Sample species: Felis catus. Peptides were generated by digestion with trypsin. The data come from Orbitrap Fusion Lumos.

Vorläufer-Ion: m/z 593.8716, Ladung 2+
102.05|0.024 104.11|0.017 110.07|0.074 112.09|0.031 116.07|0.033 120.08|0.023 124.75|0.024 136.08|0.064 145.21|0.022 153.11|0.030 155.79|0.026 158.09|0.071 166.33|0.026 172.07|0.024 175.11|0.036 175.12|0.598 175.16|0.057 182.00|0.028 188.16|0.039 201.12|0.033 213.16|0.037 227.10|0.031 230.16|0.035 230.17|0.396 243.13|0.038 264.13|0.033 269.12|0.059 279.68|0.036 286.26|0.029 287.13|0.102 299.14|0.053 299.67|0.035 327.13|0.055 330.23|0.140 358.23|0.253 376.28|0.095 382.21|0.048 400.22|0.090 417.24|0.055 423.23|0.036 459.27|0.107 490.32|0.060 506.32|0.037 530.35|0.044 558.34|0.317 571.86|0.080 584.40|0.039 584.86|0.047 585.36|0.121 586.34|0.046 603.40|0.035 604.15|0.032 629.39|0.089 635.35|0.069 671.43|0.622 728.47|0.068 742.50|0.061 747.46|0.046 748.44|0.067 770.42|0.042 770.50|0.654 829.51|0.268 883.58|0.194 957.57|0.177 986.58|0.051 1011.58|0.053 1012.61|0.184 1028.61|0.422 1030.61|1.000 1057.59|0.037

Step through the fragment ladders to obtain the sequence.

The precursor is at m/z 593.8716, its charge is 2+, and its neutral mass is 1185.729 Da.

y ladder as read from the C-terminus, with water plus a proton (19.018) as the base:
y1 175.12: +156.10 = R
y3 417.24: +242.12 = possibly E + L/I, or N + Q
y5 629.39: +212.15 = possibly L/I + V
y6 728.47: +99.08 = V
y7 829.51: +101.04 = T
Step from the final y ion to the whole peptide (MH+): 357.23 = Q with the terminal +229.16

Start at 1.007 (a proton) and follow the b series from the N-terminus:
b1 358.23: +357.22 = Q with the terminal +229.16
b2 459.27: +101.04 = T
b3 558.34: +99.07 = V
b4 671.43: +113.09 = L/I
b5 770.50: +99.07 = V
b6 883.58: +113.08 = L/I
b7 1012.61: +129.03 = E
Subtract the last b ion from the whole peptide (MH+, less water): 156.12 = R

Spectrum assigned to (+229.16)-QTVLVLER (calc. 1185.728 Da). These steps cannot tell L from I.

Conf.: confident
Peak identities: b5 at 770.50, b4 at 671.43, y1 at 175.12, tag ion at 230.17, b3 at 558.34, y7 at 829.51, b1 at 358.23, b6 at 883.58, b7 at 1012.61, a1 at 330.23, precursor-NH3++ at 585.36, b2 at 459.27, y2-NH3 at 287.13, y3-NH3 at 400.22, y5 at 629.39, y1-NH3 at 158.09, y6 at 728.47, a5 at 742.50, y3 at 417.24, precursor-H2O++ at 584.86, a3 at 530.35, int(LE) at 243.13, int(VL) at 213.16, int(TV) at 201.12, immonium R-NH3 at 112.09, immonium E at 102.05